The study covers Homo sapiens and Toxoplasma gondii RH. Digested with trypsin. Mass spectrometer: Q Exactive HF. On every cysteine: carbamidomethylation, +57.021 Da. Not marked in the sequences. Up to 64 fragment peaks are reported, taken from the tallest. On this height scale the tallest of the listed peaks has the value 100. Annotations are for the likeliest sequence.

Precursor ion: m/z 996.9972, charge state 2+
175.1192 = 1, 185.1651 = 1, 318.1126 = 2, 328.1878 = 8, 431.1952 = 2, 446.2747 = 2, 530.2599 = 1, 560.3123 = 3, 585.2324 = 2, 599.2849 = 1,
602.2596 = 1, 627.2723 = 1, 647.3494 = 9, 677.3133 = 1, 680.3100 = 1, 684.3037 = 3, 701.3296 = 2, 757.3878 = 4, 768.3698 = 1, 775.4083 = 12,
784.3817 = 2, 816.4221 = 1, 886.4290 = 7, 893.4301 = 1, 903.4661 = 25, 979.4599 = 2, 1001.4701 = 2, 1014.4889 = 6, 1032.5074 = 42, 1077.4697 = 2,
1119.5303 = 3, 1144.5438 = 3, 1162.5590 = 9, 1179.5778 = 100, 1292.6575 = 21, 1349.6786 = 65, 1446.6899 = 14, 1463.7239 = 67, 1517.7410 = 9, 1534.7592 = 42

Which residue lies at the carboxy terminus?
The residue is arginine (R).

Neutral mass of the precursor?
1991.980 Da, from (m/z − 1.00728) × 2.

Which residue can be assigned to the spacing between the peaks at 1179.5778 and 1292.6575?
A difference of 113.0797 is observed; it matches leucine or isoleucine (L/I), residue mass 113.0841.

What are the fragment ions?
m/z 175.1192: y1
m/z 446.2747: y4
m/z 560.3123: y5
m/z 647.3494: y6
m/z 775.4083: y7
m/z 903.4661: y8
m/z 1032.5074: y9
m/z 1179.5778: y10
m/z 1292.6575: y11
m/z 1349.6786: y12
m/z 1463.7239: y13
m/z 1534.7592: y14
m/z 328.1878: b3
m/z 530.2599: b5
m/z 701.3296: b7
m/z 757.3878: y7-H2O
m/z 886.4290: y8-NH3
m/z 1014.4889: y9-H2O
m/z 1162.5590: y10-NH3
m/z 1446.6899: y13-NH3
m/z 1517.7410: y14-NH3
m/z 627.2723: b6-NH3
m/z 684.3037: b7-NH3
m/z 185.1651: a2
m/z 318.1126: int. DMA
m/z 431.1952: int. LDMA

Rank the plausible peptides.
VLDMANGLFEQQSNSLAR, 99%

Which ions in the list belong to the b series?
b3, b5 and b7.

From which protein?
Emp24/gp25L/p24 family protein (BN1205_059970, B9Q7B8, Toxoplasma gondii), residues 195 to 212.